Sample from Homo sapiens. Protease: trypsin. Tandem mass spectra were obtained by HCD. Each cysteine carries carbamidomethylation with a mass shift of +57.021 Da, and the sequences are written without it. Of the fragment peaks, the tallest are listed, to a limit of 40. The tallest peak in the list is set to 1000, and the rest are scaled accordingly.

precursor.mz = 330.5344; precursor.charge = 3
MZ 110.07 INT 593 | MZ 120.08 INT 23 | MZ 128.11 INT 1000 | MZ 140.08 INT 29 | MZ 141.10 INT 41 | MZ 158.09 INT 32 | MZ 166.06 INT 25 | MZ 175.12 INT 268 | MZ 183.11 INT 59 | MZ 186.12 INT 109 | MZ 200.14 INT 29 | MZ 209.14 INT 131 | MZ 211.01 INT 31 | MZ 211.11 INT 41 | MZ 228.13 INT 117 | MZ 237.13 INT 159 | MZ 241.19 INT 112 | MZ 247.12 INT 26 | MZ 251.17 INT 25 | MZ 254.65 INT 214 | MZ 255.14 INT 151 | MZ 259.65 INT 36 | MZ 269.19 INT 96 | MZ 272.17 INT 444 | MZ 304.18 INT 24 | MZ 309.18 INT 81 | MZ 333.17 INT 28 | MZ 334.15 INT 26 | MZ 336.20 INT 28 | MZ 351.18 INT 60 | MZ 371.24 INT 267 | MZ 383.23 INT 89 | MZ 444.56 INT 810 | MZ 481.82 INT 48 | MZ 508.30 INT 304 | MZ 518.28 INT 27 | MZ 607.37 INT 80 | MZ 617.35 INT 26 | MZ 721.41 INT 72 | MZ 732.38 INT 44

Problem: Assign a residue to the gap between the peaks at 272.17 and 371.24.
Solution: Measured gap 99.07 versus residue mass 99.07: a match to valine (V).

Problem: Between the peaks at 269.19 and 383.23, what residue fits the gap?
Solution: Here the gap is 114.04, a match for asparagine (N) with its residue mass of 114.04.

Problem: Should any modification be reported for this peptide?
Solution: Yes, namely acetylation on the N-terminus.

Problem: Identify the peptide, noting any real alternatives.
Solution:
1. (ac)-ILNVHVPR (0.99)

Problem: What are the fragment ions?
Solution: 110.07: imm(H) | 128.11: a1 | 158.09: y1-NH3 | 175.12: y1 | 186.12: y3++ | 200.14: int. LN-CO | 209.14: int. VH-CO | 228.13: int. LN | 237.13: int. VH | 241.19: a2 | 251.17: b2-H2O | 254.65: y4++ | 255.14: y2-NH3 | 269.19: b2 | 272.17: y2 | 304.18: y5++ | 351.18: int. NVH | 371.24: y3 | 383.23: b3 | 508.30: y4 | 607.37: y5 | 721.41: y6

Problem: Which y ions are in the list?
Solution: y1, y2, y3, y4, y5 and y6.